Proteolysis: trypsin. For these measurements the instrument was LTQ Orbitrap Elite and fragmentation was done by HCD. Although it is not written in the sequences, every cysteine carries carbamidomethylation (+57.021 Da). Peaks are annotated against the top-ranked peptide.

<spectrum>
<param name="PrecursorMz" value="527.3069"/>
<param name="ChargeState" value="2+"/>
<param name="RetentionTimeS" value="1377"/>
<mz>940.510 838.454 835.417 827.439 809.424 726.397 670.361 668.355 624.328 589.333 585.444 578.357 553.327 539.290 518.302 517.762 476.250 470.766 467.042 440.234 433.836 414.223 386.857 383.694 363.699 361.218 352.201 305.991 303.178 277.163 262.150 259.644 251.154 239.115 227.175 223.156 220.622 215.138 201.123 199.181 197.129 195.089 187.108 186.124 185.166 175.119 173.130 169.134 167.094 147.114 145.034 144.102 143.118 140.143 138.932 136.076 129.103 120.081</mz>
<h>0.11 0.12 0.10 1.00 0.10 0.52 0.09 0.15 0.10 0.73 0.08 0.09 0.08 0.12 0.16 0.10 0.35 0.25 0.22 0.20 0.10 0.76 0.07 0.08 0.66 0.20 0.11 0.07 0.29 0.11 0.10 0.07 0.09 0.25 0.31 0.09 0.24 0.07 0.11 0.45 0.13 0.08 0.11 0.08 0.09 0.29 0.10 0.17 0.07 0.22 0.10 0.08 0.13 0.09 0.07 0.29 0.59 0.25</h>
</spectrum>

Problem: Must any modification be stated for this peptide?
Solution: No, none to report.

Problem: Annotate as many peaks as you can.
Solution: 175.119 -> y1; 262.150 -> y2; 361.218 -> y3; 476.250 -> y4; 589.333 -> y5; 726.397 -> y6; 363.699 -> y6²⁺; 827.439 -> y7; 414.223 -> y7²⁺; 470.766 -> y8²⁺; 227.175 -> b2; 809.424 -> y7-H2O; 199.181 -> a2; 518.302 -> p-H2O²⁺; 187.108 -> VS internal; 197.129 -> LT-H2O internal; 215.138 -> LT internal; 239.115 -> TH internal; 352.201 -> LTH internal

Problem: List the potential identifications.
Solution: ILTHLDVSR, probability 99%

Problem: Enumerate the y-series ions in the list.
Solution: y1, y2, y3, y4, y5, y6, y7 and y8.